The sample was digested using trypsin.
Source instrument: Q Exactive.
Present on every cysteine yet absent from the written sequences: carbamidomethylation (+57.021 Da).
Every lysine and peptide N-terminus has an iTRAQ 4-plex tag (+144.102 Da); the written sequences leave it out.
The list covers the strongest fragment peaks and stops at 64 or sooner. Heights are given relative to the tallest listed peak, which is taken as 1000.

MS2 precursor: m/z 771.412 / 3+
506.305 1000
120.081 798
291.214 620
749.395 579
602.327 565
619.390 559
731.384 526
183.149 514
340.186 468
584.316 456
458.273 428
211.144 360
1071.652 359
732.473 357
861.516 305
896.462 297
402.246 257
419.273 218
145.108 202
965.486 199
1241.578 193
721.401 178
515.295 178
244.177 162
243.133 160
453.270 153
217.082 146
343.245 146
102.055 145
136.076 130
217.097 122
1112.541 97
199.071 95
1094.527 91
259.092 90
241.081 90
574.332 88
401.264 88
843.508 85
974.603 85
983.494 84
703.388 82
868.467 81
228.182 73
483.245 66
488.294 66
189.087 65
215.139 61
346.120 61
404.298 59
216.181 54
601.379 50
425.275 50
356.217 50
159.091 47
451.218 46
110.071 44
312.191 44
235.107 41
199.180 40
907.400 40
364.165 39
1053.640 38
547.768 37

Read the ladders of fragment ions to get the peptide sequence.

The precursor is at m/z 771.412, its charge is 3+, and its neutral mass is 2311.214 Da.

y ladder, read from the C-terminal end, beginning with water plus a proton (19.018):
y1 291.214: +272.196 = K(+144.10)
y2 419.273: +128.059 = Q
y3 506.305: +87.032 = S
y4 619.390: +113.085 = L/I
y5 732.473: +113.083 = L/I
y6 861.516: +129.043 = E
y7 974.603: +113.087 = L/I
y8 1071.652: +97.049 = P
Step from the last y ion to MH+: 1240.57 = an open gap

b-ion ladder, read starting at the N-terminus, from a single proton (1.007):
b1 244.177: +243.170 = V with the terminal +144.10
b2 343.245: +99.068 = V
b3 458.273: +115.028 = D
b4 515.295: +57.022 = G
b5 602.327: +87.032 = S
b6 749.395: +147.068 = F
b7 896.462: +147.067 = F
b8 983.494: +87.032 = S
b9 1112.541: +129.047 = E
b10 1241.578: +129.037 = E

VVDGSFFSEEPLELLSQK matches; calculated mass 2311.219 Da. These steps cannot tell L from I.

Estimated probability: 0.99
Assignments:
  102.055 E immonium
  120.081 F immonium
  145.108 intact tag
  183.149 internal-PL-28
  189.087 internal-SE-28
  199.071 internal-SE-18
  211.144 internal-PL
  215.139 internal-LE-28
  216.181 a1
  217.082 internal-SE
  217.097 internal-SF-18
  235.107 internal-SF
  241.081 internal-EE-18
  243.133 internal-LE
  244.177 b1
  259.092 internal-EE
  291.214 y1
  340.186 internal-EPL
  343.245 b2
  356.217 internal-LEL
  401.264 y2-18
  402.246 y2-17
  419.273 y2
  453.270 internal-PLEL
  458.273 b3
  488.294 y3-18
  506.305 y3
  515.295 b4
  574.332 a5
  584.316 b5-18
  601.379 y4-18
  602.327 b5
  619.390 y4
  721.401 a6
  731.384 b6-18
  732.473 y5
  749.395 b6
  843.508 y6-18
  861.516 y6
  868.467 a7
  896.462 b7
  965.486 b8-18
  974.603 y7
  983.494 b8
  1053.640 y8-18
  1071.652 y8
  1094.527 b9-18
  1112.541 b9
  1241.578 b10